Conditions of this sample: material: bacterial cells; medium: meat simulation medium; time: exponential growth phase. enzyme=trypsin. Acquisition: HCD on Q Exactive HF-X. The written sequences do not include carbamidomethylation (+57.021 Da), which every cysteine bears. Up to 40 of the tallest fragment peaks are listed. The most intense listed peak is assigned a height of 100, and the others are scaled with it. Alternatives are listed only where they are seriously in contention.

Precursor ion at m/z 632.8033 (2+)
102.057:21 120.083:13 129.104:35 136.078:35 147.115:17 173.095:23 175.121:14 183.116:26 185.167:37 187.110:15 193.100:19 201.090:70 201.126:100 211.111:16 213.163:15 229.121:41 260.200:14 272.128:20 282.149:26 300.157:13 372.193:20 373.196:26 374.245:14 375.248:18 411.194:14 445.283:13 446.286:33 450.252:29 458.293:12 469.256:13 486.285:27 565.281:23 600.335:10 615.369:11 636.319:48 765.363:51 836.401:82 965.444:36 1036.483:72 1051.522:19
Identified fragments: 175.121 is y1 +R, 450.252 is y3 +QF, 565.281 is y4 +D, 636.319 is y5 +A, 765.363 is y6 +E, 836.401 is y7 +A, 965.444 is y8 +E, 1036.483 is y9 +A, 229.121 is b2 +EV, 300.157 is b3 +A, 211.111 is b2-H2O, 282.149 is b3-H2O, 411.194 is b4-H2O, 102.057 is a1, 201.126 is a2, 173.095 is internal AE-CO, 201.090 is internal AE, 272.128 is internal AEA, 120.083 is imm. F
Best match: EVAEAEADQFR (99%)
PTMs: none
Molecular formula: C53H81N15O21
Theoretical neutral mass: 1263.5731 Da
Precursor mass error: +14.9 ppm
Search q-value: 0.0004